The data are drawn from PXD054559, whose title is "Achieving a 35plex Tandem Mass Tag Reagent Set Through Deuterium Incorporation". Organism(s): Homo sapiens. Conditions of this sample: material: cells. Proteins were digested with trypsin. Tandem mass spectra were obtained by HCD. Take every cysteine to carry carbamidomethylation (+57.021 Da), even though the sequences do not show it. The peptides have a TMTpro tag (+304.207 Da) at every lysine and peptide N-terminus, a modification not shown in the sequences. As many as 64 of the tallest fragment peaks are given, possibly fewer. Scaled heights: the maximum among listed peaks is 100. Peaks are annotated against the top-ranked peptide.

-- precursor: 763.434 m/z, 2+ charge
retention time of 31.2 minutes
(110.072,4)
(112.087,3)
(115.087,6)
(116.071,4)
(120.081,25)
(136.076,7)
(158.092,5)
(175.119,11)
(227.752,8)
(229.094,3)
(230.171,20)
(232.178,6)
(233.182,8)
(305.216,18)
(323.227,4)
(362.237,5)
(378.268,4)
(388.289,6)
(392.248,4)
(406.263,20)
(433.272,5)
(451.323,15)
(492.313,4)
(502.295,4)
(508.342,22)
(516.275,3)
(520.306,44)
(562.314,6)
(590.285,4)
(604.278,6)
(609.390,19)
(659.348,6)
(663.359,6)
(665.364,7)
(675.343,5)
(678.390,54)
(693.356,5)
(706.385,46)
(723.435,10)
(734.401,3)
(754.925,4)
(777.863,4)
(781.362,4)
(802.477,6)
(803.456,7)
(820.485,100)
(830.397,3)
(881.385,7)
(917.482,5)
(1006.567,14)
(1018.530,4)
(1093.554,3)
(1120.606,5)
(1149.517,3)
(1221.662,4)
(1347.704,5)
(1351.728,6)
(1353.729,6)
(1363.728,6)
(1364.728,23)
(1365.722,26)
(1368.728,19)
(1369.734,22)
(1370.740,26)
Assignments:
y1 +K 451.323
y2 +G 508.342
y3 +T 609.390
y4 +N 723.435
y5 +P 820.485
y6 +W 1006.567
y7 +N 1120.606
b1 +T 406.263
b2 +N 520.306
b3 +W 706.385
b5 +PN 917.482
b6 +T 1018.530
y5-H2O 802.477
y5-NH3 803.456
b2-H2O 502.295
a1 378.268
a2 492.313
a3 678.390
prec-NH3^2 754.925
tag ion 305.216
Proposed sequence: TNWPNTGK
Est. probability: 0.99
Alternative assignments: none found
Elemental formula: C56[13C]14H110N14[15N]4O19 | Protein: RAD50-interacting protein 1 (RINT1, Q6NUQ1) | Position in protein: 785-792 | Observed mass: 1524.853 Da | Order taken from the database: none